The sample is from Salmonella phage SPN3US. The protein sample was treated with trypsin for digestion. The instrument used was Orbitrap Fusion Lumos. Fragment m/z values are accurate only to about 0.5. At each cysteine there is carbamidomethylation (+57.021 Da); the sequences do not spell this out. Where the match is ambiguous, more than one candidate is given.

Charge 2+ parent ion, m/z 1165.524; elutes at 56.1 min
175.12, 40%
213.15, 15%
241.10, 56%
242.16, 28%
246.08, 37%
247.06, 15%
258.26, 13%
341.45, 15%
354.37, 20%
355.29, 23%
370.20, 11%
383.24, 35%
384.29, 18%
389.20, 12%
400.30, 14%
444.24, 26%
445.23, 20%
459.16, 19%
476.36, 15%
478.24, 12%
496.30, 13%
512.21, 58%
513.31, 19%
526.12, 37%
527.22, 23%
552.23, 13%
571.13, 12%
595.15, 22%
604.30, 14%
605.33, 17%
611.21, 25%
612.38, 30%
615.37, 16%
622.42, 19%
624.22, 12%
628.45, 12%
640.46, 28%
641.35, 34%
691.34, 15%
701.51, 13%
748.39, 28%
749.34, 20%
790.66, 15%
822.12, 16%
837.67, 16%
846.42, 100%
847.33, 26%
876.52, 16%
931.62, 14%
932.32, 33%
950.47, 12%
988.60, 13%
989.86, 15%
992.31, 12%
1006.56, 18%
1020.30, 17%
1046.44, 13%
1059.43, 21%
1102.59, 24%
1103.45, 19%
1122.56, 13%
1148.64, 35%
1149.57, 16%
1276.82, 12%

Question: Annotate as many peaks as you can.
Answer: y1 = 175.12 | y2 = 246.08 | y3 = 383.24 | y4 = 512.21 | y5 = 611.21 | y6 = 748.39 | y7 = 876.52 | y16++ = 931.62 | b2 = 241.10 | b3 = 354.37 | b5 = 526.12 | b6 = 640.46 | b6-H2O = 622.42 | a2 = 213.15 | a6 = 612.38 | y4 13C = 513.31

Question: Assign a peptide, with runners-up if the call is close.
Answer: [+26.0157]-VDLDGNPCGELEEQHVEHAR - fairly high, 90%

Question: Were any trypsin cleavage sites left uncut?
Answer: The peptide contains none.

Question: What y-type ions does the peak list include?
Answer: y1, y2, y3, y4, y5, y6, y7 and y16.

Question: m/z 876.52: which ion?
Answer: The peak at m/z 876.52 comes from y7, that is, the last 7 residues (QHVEHAR), charge 1+.

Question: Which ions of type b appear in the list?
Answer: b2, b3, b5 and b6.